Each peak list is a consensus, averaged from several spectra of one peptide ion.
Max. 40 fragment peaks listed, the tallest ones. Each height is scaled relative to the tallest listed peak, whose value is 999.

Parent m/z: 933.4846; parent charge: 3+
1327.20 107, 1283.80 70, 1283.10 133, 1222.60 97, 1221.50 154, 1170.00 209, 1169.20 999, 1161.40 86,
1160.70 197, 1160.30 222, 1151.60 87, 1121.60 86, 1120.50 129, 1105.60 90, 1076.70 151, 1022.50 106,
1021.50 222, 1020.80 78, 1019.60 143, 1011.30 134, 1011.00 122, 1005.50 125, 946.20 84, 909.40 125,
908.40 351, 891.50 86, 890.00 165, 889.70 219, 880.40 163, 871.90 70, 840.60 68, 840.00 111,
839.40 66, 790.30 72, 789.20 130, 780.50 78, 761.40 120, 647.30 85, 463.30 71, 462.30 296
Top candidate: STLLHLLGGLDTPTSGDVIFNGQPMSK [90%]
Modified residues: none; Intensity explained: 73%; Cleavages seen: 9 of 26; Organism: Escherichia coli; Residues the ladder does not order: S1-L7, G8-L10, D11-T12, P13-V18, G22-Q23, P24-M25, S26-K27
Peak labels:
- 462.30: y4
- 463.30: y4 isotope
- 647.30: y6
- 761.40: y7
- 780.50: y15-H2O++
- 789.20: y15++
- 840.00: y16++ or b17++
- 880.40: b18-H2O++
- 889.70: b18++
- 908.40: y8
- 909.40: y8 isotope
- 946.20: b19++
- 1005.50: b10
- 1011.30: y20++
- 1019.60: b20++
- 1021.50: y9
- 1022.50: y9 isotope
- 1076.70: b21++
- 1120.50: y10 or b11
- 1160.30: b23-H2O++
- 1169.20: b23++
- 1221.50: b12
- 1222.60: b12 isotope
- 1283.10: b25++

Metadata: Sampled organism(s): Escherichia coli. The method of fragmentation was CID. MS2 resolution: low (0.5 m/z tolerance).